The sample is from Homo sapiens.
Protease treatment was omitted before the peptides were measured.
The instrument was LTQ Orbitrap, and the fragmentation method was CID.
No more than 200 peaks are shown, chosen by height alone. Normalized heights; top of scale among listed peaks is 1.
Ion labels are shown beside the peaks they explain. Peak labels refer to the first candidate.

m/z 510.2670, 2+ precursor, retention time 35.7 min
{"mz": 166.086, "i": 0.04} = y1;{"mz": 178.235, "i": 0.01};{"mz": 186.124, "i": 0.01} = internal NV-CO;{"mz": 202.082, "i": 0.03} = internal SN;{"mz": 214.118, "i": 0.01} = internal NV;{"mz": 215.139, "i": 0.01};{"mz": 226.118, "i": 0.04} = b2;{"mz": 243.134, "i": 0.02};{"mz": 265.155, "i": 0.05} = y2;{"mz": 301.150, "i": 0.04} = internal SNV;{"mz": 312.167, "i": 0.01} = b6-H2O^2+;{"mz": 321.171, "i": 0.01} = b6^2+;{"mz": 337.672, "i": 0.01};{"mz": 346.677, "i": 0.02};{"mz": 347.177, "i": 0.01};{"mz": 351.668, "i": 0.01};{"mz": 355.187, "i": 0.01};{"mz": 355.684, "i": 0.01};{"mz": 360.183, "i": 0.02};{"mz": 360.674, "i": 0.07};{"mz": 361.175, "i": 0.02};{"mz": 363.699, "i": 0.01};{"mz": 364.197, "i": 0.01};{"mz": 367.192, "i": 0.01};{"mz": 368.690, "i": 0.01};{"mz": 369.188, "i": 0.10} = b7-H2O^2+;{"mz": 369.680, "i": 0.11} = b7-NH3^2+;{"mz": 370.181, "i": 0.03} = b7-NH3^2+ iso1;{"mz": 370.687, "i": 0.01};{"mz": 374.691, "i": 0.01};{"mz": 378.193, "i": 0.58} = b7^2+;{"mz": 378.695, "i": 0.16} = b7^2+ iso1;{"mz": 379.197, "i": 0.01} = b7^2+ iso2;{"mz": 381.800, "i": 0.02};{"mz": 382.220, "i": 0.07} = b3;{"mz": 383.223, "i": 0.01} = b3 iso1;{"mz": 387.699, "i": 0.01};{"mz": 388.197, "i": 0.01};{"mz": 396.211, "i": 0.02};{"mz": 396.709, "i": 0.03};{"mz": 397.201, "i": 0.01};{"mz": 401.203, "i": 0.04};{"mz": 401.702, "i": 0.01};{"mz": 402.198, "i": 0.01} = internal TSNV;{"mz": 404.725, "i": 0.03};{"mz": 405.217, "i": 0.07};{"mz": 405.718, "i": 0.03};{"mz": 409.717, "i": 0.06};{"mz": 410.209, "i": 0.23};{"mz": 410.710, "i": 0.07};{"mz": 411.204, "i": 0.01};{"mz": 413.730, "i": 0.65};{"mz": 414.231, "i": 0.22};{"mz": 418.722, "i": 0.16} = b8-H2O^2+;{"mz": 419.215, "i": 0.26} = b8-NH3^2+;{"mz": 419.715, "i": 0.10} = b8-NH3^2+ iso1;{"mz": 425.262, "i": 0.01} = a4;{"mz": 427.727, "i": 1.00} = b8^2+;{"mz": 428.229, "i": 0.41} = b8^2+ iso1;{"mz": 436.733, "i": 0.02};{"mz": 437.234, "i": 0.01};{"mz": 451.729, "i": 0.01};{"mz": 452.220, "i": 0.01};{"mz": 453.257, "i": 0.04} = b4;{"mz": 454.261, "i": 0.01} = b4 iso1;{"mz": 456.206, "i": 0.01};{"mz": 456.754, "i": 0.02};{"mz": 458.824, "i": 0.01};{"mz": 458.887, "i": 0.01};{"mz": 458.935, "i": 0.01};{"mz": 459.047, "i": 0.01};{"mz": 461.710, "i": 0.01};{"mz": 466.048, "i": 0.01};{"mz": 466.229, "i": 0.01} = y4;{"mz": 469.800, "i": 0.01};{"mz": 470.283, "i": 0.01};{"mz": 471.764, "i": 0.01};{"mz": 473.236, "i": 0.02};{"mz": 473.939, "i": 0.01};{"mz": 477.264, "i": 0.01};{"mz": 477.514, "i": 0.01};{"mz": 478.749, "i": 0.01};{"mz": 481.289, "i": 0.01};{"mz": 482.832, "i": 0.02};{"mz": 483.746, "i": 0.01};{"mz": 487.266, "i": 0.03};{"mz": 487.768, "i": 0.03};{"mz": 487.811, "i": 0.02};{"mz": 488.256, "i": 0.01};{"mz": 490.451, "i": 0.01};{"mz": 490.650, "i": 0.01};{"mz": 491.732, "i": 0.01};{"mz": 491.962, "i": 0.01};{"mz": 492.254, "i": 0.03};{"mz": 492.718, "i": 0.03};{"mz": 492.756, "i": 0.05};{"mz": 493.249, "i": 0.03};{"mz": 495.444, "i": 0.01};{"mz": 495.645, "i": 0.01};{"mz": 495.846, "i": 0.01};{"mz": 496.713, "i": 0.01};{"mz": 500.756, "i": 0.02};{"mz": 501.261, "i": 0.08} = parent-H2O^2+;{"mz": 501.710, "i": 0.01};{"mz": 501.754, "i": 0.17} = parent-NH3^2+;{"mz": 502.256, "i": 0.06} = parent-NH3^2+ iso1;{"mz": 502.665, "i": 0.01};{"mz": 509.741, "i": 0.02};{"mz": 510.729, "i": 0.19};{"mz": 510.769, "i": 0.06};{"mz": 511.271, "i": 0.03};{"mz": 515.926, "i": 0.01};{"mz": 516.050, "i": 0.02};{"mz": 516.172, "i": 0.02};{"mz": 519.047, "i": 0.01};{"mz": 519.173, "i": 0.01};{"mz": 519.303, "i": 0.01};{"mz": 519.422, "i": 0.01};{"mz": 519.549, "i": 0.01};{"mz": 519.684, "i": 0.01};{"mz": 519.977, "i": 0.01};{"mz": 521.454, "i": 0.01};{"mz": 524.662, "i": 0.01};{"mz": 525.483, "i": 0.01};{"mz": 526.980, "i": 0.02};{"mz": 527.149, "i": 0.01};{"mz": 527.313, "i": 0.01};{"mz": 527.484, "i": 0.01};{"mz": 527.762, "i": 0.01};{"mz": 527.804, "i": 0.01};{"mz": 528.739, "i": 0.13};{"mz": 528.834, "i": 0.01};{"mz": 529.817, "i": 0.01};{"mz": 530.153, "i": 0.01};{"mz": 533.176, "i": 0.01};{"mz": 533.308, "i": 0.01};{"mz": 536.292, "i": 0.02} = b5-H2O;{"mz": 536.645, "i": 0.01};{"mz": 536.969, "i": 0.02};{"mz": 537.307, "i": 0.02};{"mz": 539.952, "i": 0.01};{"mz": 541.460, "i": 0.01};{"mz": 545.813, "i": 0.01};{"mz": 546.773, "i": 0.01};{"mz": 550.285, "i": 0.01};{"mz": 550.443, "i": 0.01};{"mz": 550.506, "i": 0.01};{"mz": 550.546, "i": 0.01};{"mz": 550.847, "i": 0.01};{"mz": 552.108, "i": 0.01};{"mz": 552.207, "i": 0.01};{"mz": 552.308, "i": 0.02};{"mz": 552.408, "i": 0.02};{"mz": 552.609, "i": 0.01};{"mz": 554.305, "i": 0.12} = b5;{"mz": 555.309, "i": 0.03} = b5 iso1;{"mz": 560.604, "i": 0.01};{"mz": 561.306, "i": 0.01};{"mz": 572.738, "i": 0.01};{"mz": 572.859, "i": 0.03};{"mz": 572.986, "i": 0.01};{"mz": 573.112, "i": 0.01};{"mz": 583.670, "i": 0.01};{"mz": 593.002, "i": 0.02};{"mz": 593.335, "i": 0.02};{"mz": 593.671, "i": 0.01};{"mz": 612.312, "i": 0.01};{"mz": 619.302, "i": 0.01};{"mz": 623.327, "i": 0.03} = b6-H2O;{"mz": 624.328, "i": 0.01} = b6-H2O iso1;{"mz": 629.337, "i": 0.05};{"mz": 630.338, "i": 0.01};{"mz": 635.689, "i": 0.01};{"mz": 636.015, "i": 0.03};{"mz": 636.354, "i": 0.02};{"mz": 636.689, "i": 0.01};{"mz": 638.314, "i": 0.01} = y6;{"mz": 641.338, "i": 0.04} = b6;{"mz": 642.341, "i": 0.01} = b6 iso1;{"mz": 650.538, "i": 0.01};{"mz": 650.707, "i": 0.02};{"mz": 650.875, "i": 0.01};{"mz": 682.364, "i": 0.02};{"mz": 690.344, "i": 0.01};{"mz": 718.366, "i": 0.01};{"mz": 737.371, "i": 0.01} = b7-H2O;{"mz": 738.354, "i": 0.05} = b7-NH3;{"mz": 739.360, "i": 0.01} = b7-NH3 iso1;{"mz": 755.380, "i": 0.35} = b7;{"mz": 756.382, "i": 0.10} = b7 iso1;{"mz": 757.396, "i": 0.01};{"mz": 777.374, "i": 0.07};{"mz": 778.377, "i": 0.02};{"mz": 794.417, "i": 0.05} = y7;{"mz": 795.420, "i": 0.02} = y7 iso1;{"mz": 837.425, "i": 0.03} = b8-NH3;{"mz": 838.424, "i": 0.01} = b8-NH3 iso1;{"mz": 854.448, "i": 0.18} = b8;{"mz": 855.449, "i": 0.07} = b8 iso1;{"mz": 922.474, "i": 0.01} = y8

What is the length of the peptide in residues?
9 residues long.

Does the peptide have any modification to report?
No, none to report.

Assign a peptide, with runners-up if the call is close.
PQRATSNVF (almost certain)

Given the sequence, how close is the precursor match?
Theory gives m/z 510.2671; the error is then -0.1 ppm.

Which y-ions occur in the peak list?
y1, y2, y4, y6, y7 and y8.

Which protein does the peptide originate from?
Myosin regulatory light polypeptide 9 (MYL9, P24844), residues 15 to 23; it is shared, with other genes numbering 2.

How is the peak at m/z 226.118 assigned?
That's b2 at m/z 226.118, in other words the first 2 residues (PQ), charge 1+.